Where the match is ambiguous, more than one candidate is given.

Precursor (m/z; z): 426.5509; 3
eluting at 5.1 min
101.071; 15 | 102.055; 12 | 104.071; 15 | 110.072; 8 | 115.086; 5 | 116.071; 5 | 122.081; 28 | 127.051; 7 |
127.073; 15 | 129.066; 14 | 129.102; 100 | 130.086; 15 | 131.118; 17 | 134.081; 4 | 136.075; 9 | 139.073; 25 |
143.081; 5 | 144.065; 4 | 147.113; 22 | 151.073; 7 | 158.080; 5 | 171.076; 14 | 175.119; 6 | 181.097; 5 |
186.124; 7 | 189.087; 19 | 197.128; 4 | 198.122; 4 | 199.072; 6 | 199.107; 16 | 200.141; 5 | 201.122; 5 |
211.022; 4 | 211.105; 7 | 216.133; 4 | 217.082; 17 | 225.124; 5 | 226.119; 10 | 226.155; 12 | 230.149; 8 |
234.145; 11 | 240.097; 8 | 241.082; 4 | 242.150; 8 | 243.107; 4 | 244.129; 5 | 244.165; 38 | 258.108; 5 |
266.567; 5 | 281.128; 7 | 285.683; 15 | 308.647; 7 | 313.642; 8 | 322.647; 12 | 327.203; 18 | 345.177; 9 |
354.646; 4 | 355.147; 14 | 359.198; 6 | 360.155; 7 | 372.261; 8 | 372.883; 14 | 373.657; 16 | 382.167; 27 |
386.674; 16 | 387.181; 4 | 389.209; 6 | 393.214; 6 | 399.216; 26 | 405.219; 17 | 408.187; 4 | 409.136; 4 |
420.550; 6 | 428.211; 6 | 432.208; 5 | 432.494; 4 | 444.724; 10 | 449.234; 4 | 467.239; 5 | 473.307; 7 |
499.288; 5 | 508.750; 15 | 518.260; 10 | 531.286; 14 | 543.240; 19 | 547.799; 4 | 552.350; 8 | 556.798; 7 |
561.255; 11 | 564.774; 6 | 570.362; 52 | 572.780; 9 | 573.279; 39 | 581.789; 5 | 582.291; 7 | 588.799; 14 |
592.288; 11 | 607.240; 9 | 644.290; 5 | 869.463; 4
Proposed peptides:
* TDKSEM(ox)PTKPK | 99%
Modifications: oxidation on M6; Mass error: -1.9 ppm; Intensity explained: 42%; Backbone bonds with an ion: 10 of 10; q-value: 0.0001; Order taken from the database: none
What each peak is:
129.102,y1-H2O
570.362,y5
244.165,y2
147.113,y1
189.087,a2
543.240,b5-H2O
327.203,y6-CH4SO 2+
217.082,b2
405.219,precursor-CH4SO 3+
285.683,y5 2+
130.086,y1-NH3
531.286,y9 2+
588.799,y10 2+
226.155,y2-H2O
102.055,immonium E
561.255,b5
345.177,b3
372.261,y3
552.350,y5-H2O
556.798,y10-CH4SO 2+
473.307,y4
281.128,b5 2+
199.072,b2-H2O
359.198,y6 2+
420.550,precursor-H2O 3+
467.239,y8 2+
644.290,b6-CH4SO
432.208,b4
499.288,y9-CH4SO 2+
354.646,b6 2+

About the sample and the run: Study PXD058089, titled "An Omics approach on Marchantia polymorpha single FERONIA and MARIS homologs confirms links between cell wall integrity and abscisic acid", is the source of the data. The sample analysed here came from Marchantia polymorpha. Recorded for this sample: run type: fraction series; material: thallus with rhizoids; pooled conditions: Tak-1, Tak-2, Mpfer-1, Mpmri-1; extract: strong cation exchange fractionation; fraction: SCX fraction 6. Proteins were digested with trypsin. How were the spectra acquired? On Q Exactive Plus, using HCD.